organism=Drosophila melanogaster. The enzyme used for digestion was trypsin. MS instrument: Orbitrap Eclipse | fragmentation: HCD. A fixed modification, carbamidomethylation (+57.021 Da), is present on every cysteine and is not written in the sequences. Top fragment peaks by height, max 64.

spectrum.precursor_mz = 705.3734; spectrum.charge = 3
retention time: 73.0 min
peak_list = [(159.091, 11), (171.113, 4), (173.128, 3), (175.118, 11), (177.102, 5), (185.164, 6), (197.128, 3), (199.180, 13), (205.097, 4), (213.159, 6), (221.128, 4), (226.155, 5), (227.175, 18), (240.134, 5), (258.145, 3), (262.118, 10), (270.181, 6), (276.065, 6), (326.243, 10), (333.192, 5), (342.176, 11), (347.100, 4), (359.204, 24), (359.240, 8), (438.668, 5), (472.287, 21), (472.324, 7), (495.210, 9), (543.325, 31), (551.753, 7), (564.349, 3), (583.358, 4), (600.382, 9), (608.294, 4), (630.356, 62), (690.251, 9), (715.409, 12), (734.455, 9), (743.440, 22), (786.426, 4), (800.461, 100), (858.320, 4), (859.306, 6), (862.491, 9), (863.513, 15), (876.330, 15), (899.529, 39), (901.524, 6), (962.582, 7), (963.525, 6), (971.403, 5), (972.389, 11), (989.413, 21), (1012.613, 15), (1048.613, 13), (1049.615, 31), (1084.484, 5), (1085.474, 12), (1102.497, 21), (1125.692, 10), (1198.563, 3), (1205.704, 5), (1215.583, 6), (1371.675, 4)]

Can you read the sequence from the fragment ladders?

The precursor ion (m/z 705.3734, charge 3+) has a neutral mass of 2113.098 Da.

The y-ion series, read from the C-terminus, with a start of 19.018 (water plus a proton):
y1 175.118: +156.100 = R
y3 359.204: +184.086 = tentatively P + S, order unknown
y4 472.287: +113.083 = L/I
y5 543.325: +71.038 = A
y6 630.356: +87.031 = S
y7 743.440: +113.084 = L/I
y8 800.461: +57.021 = G
y9 899.529: +99.068 = V
y10 1012.613: +113.084 = L/I
y11 1125.692: +113.079 = L/I
Delta mass, final y ion to intact peptide (MH+): 988.41 = a gap (residues unknown)

b ladder, read from the N-terminal end, beginning with a proton (1.007):
b2 276.065: +275.058 = tentatively C(+57.02) + D, order unknown
b3 347.100: +71.035 = A
b 690.251: +343.151 = a gap (residues unknown)
b 876.330: +186.079 = W
b 989.413: +113.083 = L/I
b 1102.497: +113.084 = L/I
b 1215.583: +113.086 = L/I
b 1371.675: +156.092 = tentatively R, or G + V, order unknown

What the steps support is [gap 275.058]A[gap 343.151]WLLLVGLSAL[gap 184.086]R; they leave the rest open. L = Leu or Ile.

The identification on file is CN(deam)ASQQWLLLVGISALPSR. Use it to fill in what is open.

C(cam)N(deam) accounts for the 275.058 gap (calc. 275.058).
SQQ accounts for the 343.151 gap (calc. 343.149).
PS accounts for the 184.086 gap (calc. 184.085).
Calculated mass 2113.099 Da; observed 2113.098 Da.

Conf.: 99%
Matched peaks: immonium W = 159.09; int GI = 171.11; y1 = 175.12; int LV-CO = 185.16; int LL-CO = 199.18; int LV = 213.16; int LL = 227.18; int GIS-H2O = 240.13; int GIS = 258.15; int LVG = 270.18; b2 = 276.07; int LLV = 326.24; y3-NH3 = 342.18; b3 = 347.10; y3 = 359.20; y4 = 472.29; y5 = 543.33; y6 = 630.36; b6 = 690.25; y7 = 743.44; y8 = 800.46; b7-H2O = 858.32; b7-NH3 = 859.31; b7 = 876.33; y9 = 899.53; b8-H2O = 971.40; b8-NH3 = 972.39; b8 = 989.41; y10 = 1012.61; b9-H2O = 1084.48; b9-NH3 = 1085.47; b9 = 1102.50; y11 = 1125.69; b10-NH3 = 1198.56; b10 = 1215.58; b12 = 1371.68